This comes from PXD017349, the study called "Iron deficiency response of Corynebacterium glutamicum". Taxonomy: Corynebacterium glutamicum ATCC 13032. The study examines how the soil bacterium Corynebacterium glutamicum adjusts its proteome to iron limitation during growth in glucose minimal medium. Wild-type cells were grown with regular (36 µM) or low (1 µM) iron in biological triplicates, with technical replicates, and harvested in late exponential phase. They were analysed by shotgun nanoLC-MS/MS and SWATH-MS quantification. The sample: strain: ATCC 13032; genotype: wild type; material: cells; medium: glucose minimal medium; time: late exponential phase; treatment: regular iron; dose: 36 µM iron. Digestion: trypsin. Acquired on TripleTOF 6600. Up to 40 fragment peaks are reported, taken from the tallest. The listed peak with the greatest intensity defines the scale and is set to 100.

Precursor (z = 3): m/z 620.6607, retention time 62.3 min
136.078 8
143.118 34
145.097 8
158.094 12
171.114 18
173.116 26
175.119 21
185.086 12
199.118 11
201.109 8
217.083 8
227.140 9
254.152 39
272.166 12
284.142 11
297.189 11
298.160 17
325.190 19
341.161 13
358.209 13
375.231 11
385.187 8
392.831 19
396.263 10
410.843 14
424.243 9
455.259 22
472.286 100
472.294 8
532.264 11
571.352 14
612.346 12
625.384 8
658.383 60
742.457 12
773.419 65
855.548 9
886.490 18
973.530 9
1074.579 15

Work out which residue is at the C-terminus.
Arginine (R)

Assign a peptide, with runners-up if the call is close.
GLTAVSEQTSIDSVPSIR
Match confidence: 0.99
Other contenders: none in contention

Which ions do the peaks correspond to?
175.12: y1, 375.23: y3, 472.29: y4, 571.35: y5, 658.38: y6, 773.42: y7, 886.49: y8, 973.53: y9, 1074.58: y10, 171.11: b2, 272.17: b3, 158.09: y1-NH3, 358.21: y3-NH3, 455.26: y4-NH3, 254.15: b3-H2O, 325.19: b4-H2O, 143.12: a2, 217.08: internal-SE

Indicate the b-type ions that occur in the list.
b2 and b3.

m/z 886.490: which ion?
m/z 886.490 is labelled y8, which refers to the last 8 residues (IDSVPSIR), charge 1+.

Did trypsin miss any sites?
No missed sites.

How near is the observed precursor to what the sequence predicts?
m/z calculated: 620.6618. Resulting error: -1.8 ppm.